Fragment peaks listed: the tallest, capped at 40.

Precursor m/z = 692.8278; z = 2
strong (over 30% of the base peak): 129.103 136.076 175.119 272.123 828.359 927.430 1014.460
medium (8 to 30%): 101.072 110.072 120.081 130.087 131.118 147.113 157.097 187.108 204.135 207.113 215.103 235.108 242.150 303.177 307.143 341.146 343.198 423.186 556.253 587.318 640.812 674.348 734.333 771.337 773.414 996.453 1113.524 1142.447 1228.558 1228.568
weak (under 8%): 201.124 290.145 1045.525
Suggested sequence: GVDVSVGSQHEDR
Assignment confidence: 0.99
Runners-up: none
Modifications: none
Chemical formula: C55H89N19O23
Theoretical neutral mass: 1383.6379 Da
Precursor error: +2.3 ppm
Source protein: Lipopolysaccharide-responsive and beige-like anchor protein (Lrba, Q9ESE1)
Position in protein: 964-976
Species: Mus musculus
Measured neutral mass: 1383.641 Da
Residues the ladder does not order: G1-V2, S8-Q9, H10-E11
Ions assigned: 175.12: y1; 290.15: y2; 556.25: y4; 771.34: y6; 828.36: y7; 927.43: y8; 1014.46: y9; 1113.52: y10; 1228.56: y11; 157.10: b2; 272.12: b3; 996.45: y9-H2O; 129.10: a2; 187.11: int(VS); 215.10: int(VD); 343.20: int(VSVG); 101.07: immonium Q; 110.07: immonium H

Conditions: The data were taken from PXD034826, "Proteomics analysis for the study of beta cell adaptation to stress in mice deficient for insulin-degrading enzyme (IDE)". Organism(s): Mus musculus. The sample: strain: NOD; material: pancreatic islets. Proteins were cut into peptides with trypsin. The peptides were measured on timsTOF. Charge deconvolution was applied to those fragments whose charge was readable.